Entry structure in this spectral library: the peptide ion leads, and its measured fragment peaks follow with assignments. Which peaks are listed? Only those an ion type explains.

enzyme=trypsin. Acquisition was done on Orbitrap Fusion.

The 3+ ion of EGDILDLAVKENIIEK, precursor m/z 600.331
- 692.91 = 100 <y12++>
- 636.36 = 56 <y11++>
- 578.85 = 27 <y10++>
- 873.50 = 19 <y7>
- 201.12 = 16 <DI-CO internal>
- 397.17 = 14 <b4-H2O>
- 972.57 = 11 <y8>
- 745.41 = 11 <y6>
- 522.31 = 11 <y9++>
- 284.09 = 10 <b3-H2O>
- 1043.60 = 9 <y9>
- 229.12 = 9 <DI internal>
- 806.96 = 8 <y14++>
- 276.16 = 8 <y2>
- 749.45 = 7 <y13++>
- 215.14 = 7 <IE-CO internal>
- 147.11 = 6 <y1>
- 300.15 = 6 <DLA internal>
- 258.14 = 6 <y2-H2O>
- 835.47 = 5 <y15++>
- 342.20 = 5 <DIL internal>
- 389.24 = 5 <y3>
- 486.79 = 4 <y8++>
- 437.26 = 4 <y7++>
- 399.22 = 4 <GDIL internal>
- 169.06 = 4 <b2-H2O>
- 243.13 = 4 <IE internal>
- 413.24 = 3 <LDLA internal>
- 598.36 = 3 <y5-H2O>
- 510.26 = 3 <b5-H2O>
- 683.90 = 3 <y12-H2O++>
- 627.86 = 3 <y11-NH3++>
- 302.10 = 3 <b3>
- 616.37 = 2 <y5>
- 357.18 = 2 <ENI internal>
- 625.28 = 2 <b6-H2O>
- 809.40 = 2 <b8-H2O>
- 1271.71 = 2 <y11>
Est. probability: 99%

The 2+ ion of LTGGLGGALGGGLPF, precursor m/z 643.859
- 263.14 = 100 <y2>
- 893.49 = 7 <b12-H2O>
- 911.50 = 7 <b12>
- 1006.57 = 7 <b13-H2O>
- 609.34 = 5 <b8-H2O>
- 1024.58 = 4 <b13>
- 627.35 = 4 <b8>
- 722.42 = 3 <b9-H2O>
- 996.59 = 3 <a13>
- 740.43 = 2 <b9>
- 538.30 = 2 <b7-H2O>
- 883.51 = 2 <a12>
- 424.26 = 2 <b5-H2O>
- 779.43 = 1 <b10-H2O>
- 599.35 = 1 <a8>
- 329.18 = 1 <b4>
- 556.31 = 1 <b7>
- 120.08 = 1 <Imm-F>
- 854.47 = 1 <b11>
- 499.29 = 1 <b6>
- 797.45 = 1 <b10>
Est. probability: 99%